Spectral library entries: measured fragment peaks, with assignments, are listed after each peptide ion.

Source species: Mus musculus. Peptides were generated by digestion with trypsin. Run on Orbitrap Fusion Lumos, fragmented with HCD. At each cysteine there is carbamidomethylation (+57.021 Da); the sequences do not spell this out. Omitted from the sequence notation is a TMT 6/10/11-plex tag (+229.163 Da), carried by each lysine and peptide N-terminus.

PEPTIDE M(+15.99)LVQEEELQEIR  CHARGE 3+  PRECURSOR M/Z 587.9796
120.081 8
143.110 7
158.092 7 y1-NH3
175.119 27 y1
178.198 8
178.205 26
189.106 7
197.128 7
215.139 6
230.170 17 cleaved tag
231.651 8
240.098 9 internal QE-H2O
241.082 27 internal EE-H2O
258.108 14 internal QE
259.092 11 internal EE
271.176 8 y2-NH3
281.185 28
285.213 8
288.203 44 y2
313.207 13
352.114 7
354.166 6
370.124 6
371.193 8 internal ELQ
377.206 73 b1
398.296 8
417.246 18 y3
426.291 33 b2-CH4SO
438.235 8
447.313 20
462.295 18 a2
490.290 100 b2
494.282 16
497.365 12
525.360 46 b3-CH4SO
528.278 14 y4-NH3
545.304 49 y4
546.381 13
561.363 10 a3
569.282 16
570.306 19
570.557 35
570.808 21
641.350 33
653.328 10
653.418 27 b4-CH4SO
658.388 49 y5
717.417 33 b4
769.421 12 y6-H2O
782.461 17 b5-CH4SO
787.431 52 y6
846.458 17 b5
898.462 13 y7-H2O
911.504 13 b6-CH4SO
916.473 43 y7
975.501 8 b6
1027.505 11 y8-H2O
1040.545 14 b7-CH4SO
1045.515 38 y8
1104.542 8 b7
1138.538 7
1155.564 7 y9-H2O
1156.550 11 y9-NH3
1173.574 12 y9
P(correct): 99%

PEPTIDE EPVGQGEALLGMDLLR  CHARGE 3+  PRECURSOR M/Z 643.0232
120.081 5
157.134 4
175.119 20 y1
178.200 8
184.097 8
186.087 12 internal GQ
187.071 17 internal GE
199.181 6
229.118 4 internal DL
230.170 10 cleaved tag
243.109 4 internal GQG
244.093 6
247.129 9
258.109 7 internal GEA
264.173 5
271.177 8 y2-NH3
286.140 7
288.203 5 y2
304.096 12 internal GMD
304.151 13
306.682 4
315.195 4
331.218 5 a1
343.255 6
355.125 10
359.213 28 b1
370.711 7
376.276 5
389.186 4
399.222 24
401.287 31 y3
417.181 10 internal LGMD
454.738 4
456.266 16 b2
463.743 4
506.318 6
516.315 8 y4
527.340 13 a3
555.334 75 b3
593.350 5
612.356 32 b4
629.383 6
647.355 11 y5
694.398 8
704.377 100 y6
712.419 8 a5
722.393 36
740.415 43 b5
797.436 31 b6
816.540 4
817.460 61 y7
841.466 13
869.461 32
898.483 8 a7
926.478 38 b7
930.544 20 y8
969.520 7 a8
982.544 7
997.515 48 b8
1001.581 16 y9
1039.566 4
1056.593 5
1110.599 10 b9
1187.644 6 y11
P(correct): 99%

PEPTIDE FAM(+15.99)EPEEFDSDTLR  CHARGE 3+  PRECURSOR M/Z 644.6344
120.081 32 imm F
158.092 6 y1-NH3
175.119 31 y1
178.203 18
181.097 8
187.144 7
199.108 22 internal EP-CO
209.092 9 internal EP-H2O
227.103 32 internal EP
230.170 23 cleaved tag
231.113 7
241.082 6 internal EE-H2O
249.123 4
252.163 5
259.093 7 internal EE
263.103 4 internal FD
271.177 6 y2-NH3
288.203 7 y2
298.159 6
304.114 6 internal SDT
310.140 4
330.682 22
338.135 7 internal EPE-H2O
345.225 4
349.244 17 a1
356.145 16 internal EPE
356.205 5
372.224 4 y3-NH3
376.276 6
377.239 33 b1
389.251 53 y3
401.130 4
419.141 4 internal DSDT
420.281 11 a2
447.313 5
448.276 100 b2
503.318 9
504.279 8 y4
531.313 41 b3-CH4SO
573.300 5 y5-H2O
591.310 68 y5
595.311 46 b3
632.361 32
660.356 55 b4-CH4SO
688.327 4 y6-H2O
696.359 23 a4
706.337 49 y6
724.354 79 b4
853.405 45 y7
858.455 4
886.450 7 b6-CH4SO
950.449 9 b6
964.437 13 y8-H2O
982.447 34 y8
1015.493 4 b7-CH4SO
1075.467 6
1076.470 8
1079.492 4 b7
1093.479 13 y9-H2O
1094.481 19
1111.489 16 y9
1112.493 19 y9 M+1
1208.541 7 y10
1209.545 14
P(correct): 99%